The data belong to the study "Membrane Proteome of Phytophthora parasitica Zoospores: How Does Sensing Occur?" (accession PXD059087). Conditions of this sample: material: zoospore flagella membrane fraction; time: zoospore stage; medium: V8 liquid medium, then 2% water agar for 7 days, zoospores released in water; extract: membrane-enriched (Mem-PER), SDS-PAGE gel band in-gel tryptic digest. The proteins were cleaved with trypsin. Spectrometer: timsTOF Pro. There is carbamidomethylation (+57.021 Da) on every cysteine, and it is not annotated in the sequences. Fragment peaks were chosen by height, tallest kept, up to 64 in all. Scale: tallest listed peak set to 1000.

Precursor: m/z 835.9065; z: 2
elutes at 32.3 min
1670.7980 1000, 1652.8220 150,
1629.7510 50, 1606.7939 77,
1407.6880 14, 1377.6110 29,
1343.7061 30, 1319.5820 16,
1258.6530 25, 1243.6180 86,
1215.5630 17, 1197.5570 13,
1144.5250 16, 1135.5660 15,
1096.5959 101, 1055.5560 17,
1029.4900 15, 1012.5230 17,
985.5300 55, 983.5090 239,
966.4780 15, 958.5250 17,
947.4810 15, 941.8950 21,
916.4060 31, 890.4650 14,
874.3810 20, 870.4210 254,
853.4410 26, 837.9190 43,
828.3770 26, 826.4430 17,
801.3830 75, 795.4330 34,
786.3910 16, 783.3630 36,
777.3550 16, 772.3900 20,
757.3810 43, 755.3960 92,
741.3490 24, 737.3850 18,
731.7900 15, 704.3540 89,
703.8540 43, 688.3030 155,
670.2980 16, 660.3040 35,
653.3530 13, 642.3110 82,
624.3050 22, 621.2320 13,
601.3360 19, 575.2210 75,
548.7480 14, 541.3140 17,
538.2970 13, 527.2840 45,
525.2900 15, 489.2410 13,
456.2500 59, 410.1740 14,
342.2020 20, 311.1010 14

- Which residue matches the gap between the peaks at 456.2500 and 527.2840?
  The match is alanine (A): gap 71.0340, residue mass 71.0371.

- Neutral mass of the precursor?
  Computed: 1669.798 Da. Method: (m/z − 1.00728) × 2.

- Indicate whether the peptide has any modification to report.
  Yes, the peptide bears oxidation on M4.

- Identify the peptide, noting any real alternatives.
  YTYM[Oxidation]LIDIDAPDPK, secure, 99%

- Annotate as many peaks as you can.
  342.2020 = internal LID; 410.1740 = b3-18; 456.2500 = y4; 489.2410 = internal M[Oxidation]LID; 527.2840 = y5; 575.2210 = b4; 624.3050 = y6-18; 642.3110 = y6; 660.3040 = a5; 670.2980 = b5-18; 688.3030 = b5; 703.8540 = y12^2; 737.3850 = y7-18; 755.3960 = y7; 783.3630 = b6-18; 801.3830 = b6; 870.4210 = y8; 916.4060 = b7; 966.4780 = y9-17; 983.5090 = y9; 1029.4900 = b8; 1096.5959 = y10; 1144.5250 = b9; 1197.5570 = b10-18; 1215.5630 = b10; 1243.6180 = y11; 1670.7980 = precursor

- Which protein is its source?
  MOTHER of FT and TF 1 protein (AM587_10016224, A0A0W8BV30), residues 558 to 571 (other genes whose proteins hold it: 1).

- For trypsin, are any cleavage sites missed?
  No site was missed.

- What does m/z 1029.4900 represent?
  m/z 1029.4900 is due to b8, that is, the first 8 residues (YTYMLIDI), charge 1+.

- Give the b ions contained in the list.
  b4, b5, b6, b7, b8, b9 and b10.